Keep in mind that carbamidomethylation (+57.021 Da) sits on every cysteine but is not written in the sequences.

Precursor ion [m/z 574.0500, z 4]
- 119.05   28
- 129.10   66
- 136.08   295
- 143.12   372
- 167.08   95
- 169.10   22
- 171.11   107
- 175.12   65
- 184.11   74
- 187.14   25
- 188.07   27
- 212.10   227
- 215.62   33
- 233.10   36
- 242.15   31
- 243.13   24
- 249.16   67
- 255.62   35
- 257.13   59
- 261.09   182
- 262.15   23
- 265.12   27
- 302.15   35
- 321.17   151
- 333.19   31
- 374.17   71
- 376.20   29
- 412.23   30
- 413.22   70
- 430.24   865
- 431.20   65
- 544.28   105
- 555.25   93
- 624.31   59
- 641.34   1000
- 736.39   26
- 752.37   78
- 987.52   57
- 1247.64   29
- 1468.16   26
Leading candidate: AVMEIMTKTIEYLQPNPASR at M+1 (probable)
Elemental formula: C100H166N26O31S2
Calculated mass: 2291.1654 Da
Cleavages seen: 10 of 19
Protein: Endophilin-A1 (SH3GL2, Q99962)
Species: Homo sapiens
Neutral mass: 2292.171 Da (M+1 peak)
Order not fixed by the main ion series: A1-V2, M6-E11, Y12-Q14, P15-N16
Explained peaks: 641.34 = y6, 430.24 = y4, 143.12 = a2, 136.08 = Y immonium, 212.10 = internal-PN, 261.09 = internal-ME, 321.17 = y6++, 171.11 = b2, 544.28 = b5, 752.37 = y7-NH3, 184.11 = internal-PN-CO, 374.17 = internal-MEI, 413.22 = y4-NH3, 431.20 = b4, 175.12 = y1, 233.10 = internal-MT, 302.15 = b3, 215.62 = y4++, 333.19 = y3, 242.15 = internal-LQ, 412.23 = y4-H2O, 1247.64 = b11, 376.20 = y7-H2O++, 243.13 = internal-EI, 262.15 = y2, 169.10 = internal-PA

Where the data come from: The biological source of the sample is Homo sapiens. Protease used: trypsin. Method used for fragmentation: HCD.